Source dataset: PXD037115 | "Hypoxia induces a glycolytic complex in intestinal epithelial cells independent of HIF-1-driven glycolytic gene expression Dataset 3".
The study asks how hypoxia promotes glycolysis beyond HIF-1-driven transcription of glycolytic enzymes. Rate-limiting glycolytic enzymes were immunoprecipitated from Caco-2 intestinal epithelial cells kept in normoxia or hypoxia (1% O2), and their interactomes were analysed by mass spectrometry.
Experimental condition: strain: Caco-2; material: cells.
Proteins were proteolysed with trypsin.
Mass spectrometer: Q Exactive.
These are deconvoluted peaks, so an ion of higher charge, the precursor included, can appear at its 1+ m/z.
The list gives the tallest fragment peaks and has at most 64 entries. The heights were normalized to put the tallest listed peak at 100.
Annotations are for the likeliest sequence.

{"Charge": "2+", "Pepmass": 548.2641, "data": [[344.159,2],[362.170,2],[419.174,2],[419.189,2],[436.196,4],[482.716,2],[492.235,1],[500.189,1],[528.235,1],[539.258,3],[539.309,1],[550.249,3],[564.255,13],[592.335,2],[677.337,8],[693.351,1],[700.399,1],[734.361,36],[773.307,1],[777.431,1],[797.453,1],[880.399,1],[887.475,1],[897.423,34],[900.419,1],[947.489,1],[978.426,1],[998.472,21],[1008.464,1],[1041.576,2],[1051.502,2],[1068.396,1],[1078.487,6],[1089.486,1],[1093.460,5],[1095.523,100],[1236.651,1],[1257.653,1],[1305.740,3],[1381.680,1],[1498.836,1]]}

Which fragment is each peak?
436.20,y3
564.26,y4
677.34,y5
734.36,y6
897.42,y7
998.47,y8
362.17,b3
419.19,b4
419.17,y3-NH3
880.40,y7-NH3
344.16,b3-H2O
539.26,precursor-H2O++
1095.52,precursor

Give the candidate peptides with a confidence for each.
PTYGLQC(cam)TR (0.99)

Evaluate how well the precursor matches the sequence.
Calculated m/z 548.2662 implies an error of -3.9 ppm.

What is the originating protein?
Fatty acid synthase (FASN, P49327), residues 2267 to 2275.

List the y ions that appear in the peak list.
y3, y4, y5, y6, y7 and y8.

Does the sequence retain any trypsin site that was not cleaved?
No, none.